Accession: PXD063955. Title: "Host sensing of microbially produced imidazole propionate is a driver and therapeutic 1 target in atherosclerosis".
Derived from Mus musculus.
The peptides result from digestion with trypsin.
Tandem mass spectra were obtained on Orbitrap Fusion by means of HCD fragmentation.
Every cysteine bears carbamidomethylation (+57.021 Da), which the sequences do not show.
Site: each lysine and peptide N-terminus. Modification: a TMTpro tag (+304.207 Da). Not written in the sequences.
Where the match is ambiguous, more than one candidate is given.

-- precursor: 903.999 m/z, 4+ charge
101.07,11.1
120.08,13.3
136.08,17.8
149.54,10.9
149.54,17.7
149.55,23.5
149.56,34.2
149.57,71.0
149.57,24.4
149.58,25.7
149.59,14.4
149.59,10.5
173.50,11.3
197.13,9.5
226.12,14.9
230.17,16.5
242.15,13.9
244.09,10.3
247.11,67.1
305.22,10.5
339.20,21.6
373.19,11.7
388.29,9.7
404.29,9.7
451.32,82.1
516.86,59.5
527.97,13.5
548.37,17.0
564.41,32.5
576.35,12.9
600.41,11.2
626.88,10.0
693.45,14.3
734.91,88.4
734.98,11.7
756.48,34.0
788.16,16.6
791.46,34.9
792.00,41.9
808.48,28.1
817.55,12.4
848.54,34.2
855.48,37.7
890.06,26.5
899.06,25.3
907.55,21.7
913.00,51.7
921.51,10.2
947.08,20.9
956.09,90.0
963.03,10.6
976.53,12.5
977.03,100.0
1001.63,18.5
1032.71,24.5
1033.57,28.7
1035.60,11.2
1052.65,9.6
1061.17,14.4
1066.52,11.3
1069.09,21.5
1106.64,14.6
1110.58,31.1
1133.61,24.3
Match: KLDGETTDLQDQIAELQAQVDELK
Certainty: very high
Modified residues: only the fixed ones | Explained intensity: 38% | Bond coverage: 17 of 23 | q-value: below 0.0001 | From protein: Myosin-10 (Myh10, Q61879) | Location: 1059-1082 | Protein's organism: Mus musculus | Neutral mass: 3611.967 Da
Ion assignments: 977.03 (b12²⁺), 734.91 (b8²⁺), 451.32 (y1), 913.00 (b11²⁺), 855.48 (b10²⁺), 791.46 (b9²⁺), 564.41 (y2), 1033.57 (b13²⁺), 808.48 (y4), 1133.61 (b15²⁺), 907.55 (y5), 1069.09 (b14²⁺), 1106.64 (y7), 693.45 (y3), 576.35 (b5²⁺), 1035.60 (y6), 101.07 (Imm-Q), 305.22 (tag ion), 626.88 (b6²⁺)